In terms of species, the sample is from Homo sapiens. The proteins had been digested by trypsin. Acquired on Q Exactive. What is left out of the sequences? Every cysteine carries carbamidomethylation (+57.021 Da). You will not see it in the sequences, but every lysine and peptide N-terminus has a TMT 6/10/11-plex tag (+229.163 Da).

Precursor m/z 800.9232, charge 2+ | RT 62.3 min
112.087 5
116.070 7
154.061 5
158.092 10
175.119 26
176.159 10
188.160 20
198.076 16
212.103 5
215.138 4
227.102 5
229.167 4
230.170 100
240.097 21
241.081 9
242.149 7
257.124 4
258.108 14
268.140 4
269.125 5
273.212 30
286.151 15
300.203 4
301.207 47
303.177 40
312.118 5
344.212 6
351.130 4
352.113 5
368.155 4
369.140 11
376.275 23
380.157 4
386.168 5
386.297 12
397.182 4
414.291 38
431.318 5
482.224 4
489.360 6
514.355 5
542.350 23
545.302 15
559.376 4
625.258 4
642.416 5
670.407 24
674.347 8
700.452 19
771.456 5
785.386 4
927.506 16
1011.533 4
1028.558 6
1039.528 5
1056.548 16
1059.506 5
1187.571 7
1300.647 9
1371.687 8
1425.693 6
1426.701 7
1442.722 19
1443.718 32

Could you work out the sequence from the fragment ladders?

The uncharged mass of the precursor at m/z 800.9232 (2+) is 1599.832 Da.

Reading the y ions from the C-terminus, with water plus a proton (19.018) as the start:
y1 175.119: +156.101 = R
y2 303.177: +128.058 = Q
y4 545.302: +242.125 = a gap that may be E + L/I (this step gives no order)
y5 674.347: +129.045 = E
y ion 1059.506: +385.159 = an open gap
y ion 1187.571: +128.065 = Q
y ion 1300.647: +113.076 = L/I
Intact peptide (MH+) less the final y ion: 300.19 = A with the terminal +229.16

With a proton (1.007) as the starting point, the b ladder from the N-terminus reads:
b1 301.207: +300.200 = A with the terminal +229.16
b2 414.291: +113.084 = L/I
b3 542.350: +128.059 = Q
b4 670.407: +128.057 = Q
b6 927.506: +257.099 = a gap that may be A + W, or C(+57.02) + P, or E + Q (this step gives no order)
b7 1056.548: +129.042 = E

Combined: ALQQ[257.099]E[242.125]QR. These steps give only the mass of each gap. Each L may be isoleucine.

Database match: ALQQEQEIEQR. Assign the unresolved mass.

257.099: EQ, 257.101 by calculation
242.125: IE, 242.127 by calculation
Peptide mass: 1599.842 Da (calculated).

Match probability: 90%
Peaks accounted for:
175.119,y1
303.177,y2
545.302,y4
674.347,y5
1059.506,y8
1187.571,y9
1300.647,y10
301.207,b1
414.291,b2
542.350,b3
670.407,b4
927.506,b6
1056.548,b7
158.092,y1-17
286.151,y2-17
1039.528,b7-17
273.212,a1
386.297,a2
514.355,a3
642.416,a4
1028.558,a7
240.097,internal-QE-18
242.149,internal-LQ
257.124,internal-QQ
258.108,internal-QE
368.155,internal-QQE-18
386.168,internal-QQE
112.087,R-17 immonium
230.170,whole tag